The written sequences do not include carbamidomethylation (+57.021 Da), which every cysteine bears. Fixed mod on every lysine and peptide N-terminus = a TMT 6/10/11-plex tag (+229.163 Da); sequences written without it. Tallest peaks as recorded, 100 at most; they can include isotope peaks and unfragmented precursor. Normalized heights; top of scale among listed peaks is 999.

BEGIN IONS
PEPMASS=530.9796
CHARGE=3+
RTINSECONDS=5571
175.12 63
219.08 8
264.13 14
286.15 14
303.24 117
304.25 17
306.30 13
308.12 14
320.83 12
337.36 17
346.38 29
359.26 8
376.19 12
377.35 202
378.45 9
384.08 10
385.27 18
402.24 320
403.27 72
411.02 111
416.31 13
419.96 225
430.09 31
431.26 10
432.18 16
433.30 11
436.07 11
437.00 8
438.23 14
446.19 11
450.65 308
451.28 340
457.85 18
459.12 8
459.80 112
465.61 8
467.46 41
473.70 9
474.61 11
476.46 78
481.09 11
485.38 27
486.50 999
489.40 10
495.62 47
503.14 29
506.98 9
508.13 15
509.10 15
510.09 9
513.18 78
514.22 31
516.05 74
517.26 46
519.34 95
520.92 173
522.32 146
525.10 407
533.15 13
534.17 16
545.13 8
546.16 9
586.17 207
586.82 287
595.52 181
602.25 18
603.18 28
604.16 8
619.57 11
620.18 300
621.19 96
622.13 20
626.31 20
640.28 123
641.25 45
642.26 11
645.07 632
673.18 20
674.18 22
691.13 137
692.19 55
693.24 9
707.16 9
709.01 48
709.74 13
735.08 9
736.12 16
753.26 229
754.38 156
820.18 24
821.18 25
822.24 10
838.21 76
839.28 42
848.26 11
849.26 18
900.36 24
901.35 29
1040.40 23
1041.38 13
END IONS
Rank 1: TVPLLFASMVQR
Assignment confidence: near certain
Modified residues: only the fixed ones
Chemical formula: C70[13C]4H124N17[15N]O18S
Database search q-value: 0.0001
Protein's organism: Mus musculus
Precursor neutral mass: 1589.917 Da
Interpreted peaks: 175.12 y1 | 303.24 y2 or a1 | 346.38 y6^2 | 377.35 b5^2 | 402.24 y3 or a2 | 411.02 y7-18^2 or y7-17^2 | 419.96 y7^2 | 430.09 b2 | 431.26 b2+i | 451.28 b6^2 | 476.46 y8^2 | 486.50 b7^2 | 516.05 y4-17 | 520.92 b8-18^2 | 525.10 precursor-18^3 | 586.17 b9-18^2 | 595.52 b9^2 | 603.18 y5-17 | 604.16 y5-17+i | 620.18 y5 | 621.19 y5+i | 640.28 b4 | 641.25 b4+i | 645.07 b10^2 | 674.18 y6-17 | 691.13 y6 | 692.19 y6+i | 709.01 b11^2 | 753.26 b5 | 838.21 y7 | 839.28 y7+i | 900.36 b6

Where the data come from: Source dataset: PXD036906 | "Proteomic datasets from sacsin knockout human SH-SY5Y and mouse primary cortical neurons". The sample was prepared from Mus musculus. Digested with trypsin. The method of fragmentation was CID. The fragment scans are low resolution (about ±0.5 m/z).